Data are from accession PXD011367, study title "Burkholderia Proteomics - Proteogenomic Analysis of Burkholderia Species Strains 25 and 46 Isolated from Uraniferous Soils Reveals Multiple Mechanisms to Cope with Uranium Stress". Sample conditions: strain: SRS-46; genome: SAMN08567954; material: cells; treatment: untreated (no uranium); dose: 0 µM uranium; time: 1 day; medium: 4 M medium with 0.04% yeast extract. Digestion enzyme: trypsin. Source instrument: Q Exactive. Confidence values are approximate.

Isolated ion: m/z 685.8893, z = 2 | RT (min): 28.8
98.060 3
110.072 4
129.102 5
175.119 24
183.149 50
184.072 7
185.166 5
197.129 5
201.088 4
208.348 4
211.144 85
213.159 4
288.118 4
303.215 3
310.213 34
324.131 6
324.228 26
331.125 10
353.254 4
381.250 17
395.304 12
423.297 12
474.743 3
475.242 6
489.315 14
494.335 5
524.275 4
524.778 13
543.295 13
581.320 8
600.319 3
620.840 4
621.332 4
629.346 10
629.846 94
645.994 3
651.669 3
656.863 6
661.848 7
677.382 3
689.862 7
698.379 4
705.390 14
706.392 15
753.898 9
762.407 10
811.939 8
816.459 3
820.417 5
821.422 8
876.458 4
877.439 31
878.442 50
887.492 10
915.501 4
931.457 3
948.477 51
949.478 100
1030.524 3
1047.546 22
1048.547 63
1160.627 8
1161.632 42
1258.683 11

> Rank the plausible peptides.
- IPLVAGDTDSVKR - high

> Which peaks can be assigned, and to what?
y1 (175.119), a2 (183.149), b2 (211.144), y2 (303.215), internal PLV (310.213), b3 (324.228), internal PLVA (381.250), a4 (395.304), b4 (423.297), y9++ (474.743), y4 (489.315), b5 (494.335), y10++ (524.275), y12++ (629.346), y6 (705.390), y7 (820.417), y8 (877.439), y9-NH3 (931.457), y9 (948.477), y10-NH3 (1030.524), y10 (1047.546), y11 (1160.627)